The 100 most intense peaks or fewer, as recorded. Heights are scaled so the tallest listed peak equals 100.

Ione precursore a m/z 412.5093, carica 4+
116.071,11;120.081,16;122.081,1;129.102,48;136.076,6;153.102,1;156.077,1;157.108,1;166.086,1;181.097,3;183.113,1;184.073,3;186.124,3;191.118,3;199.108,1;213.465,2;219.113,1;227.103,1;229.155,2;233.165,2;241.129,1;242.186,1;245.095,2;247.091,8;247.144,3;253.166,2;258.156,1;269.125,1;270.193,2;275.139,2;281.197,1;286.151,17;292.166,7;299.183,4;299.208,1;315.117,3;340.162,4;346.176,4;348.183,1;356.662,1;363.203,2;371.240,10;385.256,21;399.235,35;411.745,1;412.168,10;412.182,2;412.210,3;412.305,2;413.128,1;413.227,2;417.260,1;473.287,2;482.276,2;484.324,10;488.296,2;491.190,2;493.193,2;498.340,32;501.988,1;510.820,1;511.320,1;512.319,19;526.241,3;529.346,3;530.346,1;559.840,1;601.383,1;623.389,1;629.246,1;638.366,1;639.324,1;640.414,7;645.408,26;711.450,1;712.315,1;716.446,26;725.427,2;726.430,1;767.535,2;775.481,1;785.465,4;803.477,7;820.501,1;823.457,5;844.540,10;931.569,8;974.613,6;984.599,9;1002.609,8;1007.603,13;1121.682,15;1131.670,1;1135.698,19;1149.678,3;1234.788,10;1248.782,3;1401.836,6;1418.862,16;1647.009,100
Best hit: RELLKYKAFIRIP (prob. 99%)
Chemical formula: C79H131N21O17; Calculated mass: 1646.0032 Da; Mass error: +3.0 ppm; Bond coverage: 11 of 12; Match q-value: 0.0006; From protein: Phospholipase D1 (PLD1, Q13393); Protein's organism: Homo sapiens; Observed mass: 1646.008 Da; Stretches of unproven order: R1-E2
Matched peaks: y1 116.071, y2 229.155, y3 385.256, y4 498.340, y5 645.408, y6 716.446, y7 844.540, y8 1007.603, y9 1135.698, y10 1248.782, b2 286.151, b3 399.235, b4 512.319, b5 640.414, b6 803.477, b7 931.569, b8 1002.609, b9 1149.678, b11 1418.862, b12+++ 511.320, y9-NH3++ 559.840, b2-NH3 269.125, b3-H2O++ 191.118, b5-NH3 623.389, b6-H2O 785.465, b8-H2O 984.599, b9-H2O 1131.670, b11-NH3 1401.836, a2 258.156, a3 371.240, a4 484.324, a6 775.481, a8 974.613, a9 1121.682, precursor 1647.009, internal AF 219.113, internal LK 242.186, internal IR 270.193, internal KY 292.166, internal YKA 363.203, internal FIR 417.260, internal AFIR 488.296, internal FIRI 530.346, immonium F 120.081, immonium Y 136.076

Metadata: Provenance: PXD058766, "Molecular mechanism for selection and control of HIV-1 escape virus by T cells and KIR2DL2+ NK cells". Species listed for the study: Homo sapiens and Human immunodeficiency virus 1. The sample: strain: CD4.221-C*12:02; material: B lymphoblastoid cells; treatment: HIV-1 NL4-3 PolV472A infection; genotype: virus Pol V472A mutant; time: 3 days post infection; extract: HLA class I peptides (W6/32 immunoprecipitation); fraction: even fraction pool. The spectra come from peptides that were not subjected to protease digestion. Acquired on Q Exactive HF.